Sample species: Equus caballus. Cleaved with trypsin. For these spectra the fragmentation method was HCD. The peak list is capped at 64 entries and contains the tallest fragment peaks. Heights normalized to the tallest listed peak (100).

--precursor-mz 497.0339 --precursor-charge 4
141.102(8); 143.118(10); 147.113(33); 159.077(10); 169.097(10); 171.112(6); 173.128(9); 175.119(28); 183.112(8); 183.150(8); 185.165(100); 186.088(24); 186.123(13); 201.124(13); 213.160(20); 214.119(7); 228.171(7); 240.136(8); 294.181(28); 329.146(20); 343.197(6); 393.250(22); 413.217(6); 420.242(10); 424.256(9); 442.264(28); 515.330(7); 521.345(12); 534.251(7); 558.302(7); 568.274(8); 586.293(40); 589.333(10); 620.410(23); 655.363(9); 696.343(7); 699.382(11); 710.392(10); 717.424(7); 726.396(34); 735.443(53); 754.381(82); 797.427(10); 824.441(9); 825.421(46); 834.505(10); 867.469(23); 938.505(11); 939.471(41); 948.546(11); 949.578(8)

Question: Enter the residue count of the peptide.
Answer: 19 amino acid residues.

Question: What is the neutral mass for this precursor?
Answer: It comes to 1984.106 Da, via (m/z − 1.00728) × 4.

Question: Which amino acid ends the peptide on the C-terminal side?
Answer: Residue: lysine (K).

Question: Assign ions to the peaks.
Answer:
147.113: y(1)
294.181: y(2)
393.250: y(3)
521.345: y(4)
620.410: y(5)
735.443: y(6)
834.505: y(7)
948.546: y(8)
213.160: b(2)
717.424: y(6)-18
185.165: a(2)
240.136: PAA internal
329.146: NVD internal
343.197: DVK internal
442.264: VDVK internal
568.274: PAANVD internal

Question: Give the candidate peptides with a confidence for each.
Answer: VLDAVRGSPAANVDVKVFK
Posterior probability: 0.99

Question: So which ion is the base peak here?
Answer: The ion at m/z 185.165 is a(2), corresponding to the first 2 residues (VL), charge 1+, minus CO.